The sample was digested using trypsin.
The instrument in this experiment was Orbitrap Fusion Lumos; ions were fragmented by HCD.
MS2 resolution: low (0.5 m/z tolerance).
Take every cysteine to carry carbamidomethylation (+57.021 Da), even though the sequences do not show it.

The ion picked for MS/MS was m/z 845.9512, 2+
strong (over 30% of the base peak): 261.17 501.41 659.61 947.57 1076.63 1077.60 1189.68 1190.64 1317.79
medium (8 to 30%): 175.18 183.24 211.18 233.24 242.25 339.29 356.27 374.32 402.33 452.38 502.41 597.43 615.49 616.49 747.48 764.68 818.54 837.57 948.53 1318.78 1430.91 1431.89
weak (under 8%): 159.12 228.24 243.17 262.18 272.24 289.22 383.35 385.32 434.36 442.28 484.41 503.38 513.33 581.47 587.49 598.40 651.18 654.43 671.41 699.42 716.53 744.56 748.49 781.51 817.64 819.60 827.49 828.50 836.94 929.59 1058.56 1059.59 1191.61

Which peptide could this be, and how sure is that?
1. YPIKLEEAMDVLNR | 0.99

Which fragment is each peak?
y1 at 175.18; y2 at 289.22; y3 at 402.33; y4 at 501.41; y5 at 616.49; y6 at 747.48; y7 at 818.54; y8 at 947.57; y9 at 1076.63; y10 at 1189.68; y11 at 1317.79; y11²⁺ at 659.61; y12 at 1430.91; y13²⁺ at 764.68; b2 at 261.17; b3 at 374.32; b4 at 502.41; b5 at 615.49; b6 at 744.56; y2-NH3 at 272.24; y3-NH3 at 385.32; y8-H2O at 929.59; b3-H2O at 356.27; b5-H2O at 597.43; a2 at 233.24; a5 at 587.49; a6 at 716.53; precursor-H2O²⁺ at 836.94; b4 13C at 503.38; y6 13C at 748.49; y7 13C at 819.60; y8 13C at 948.53; y9 13C at 1077.60; y11 13C at 1318.78; y12 13C at 1431.89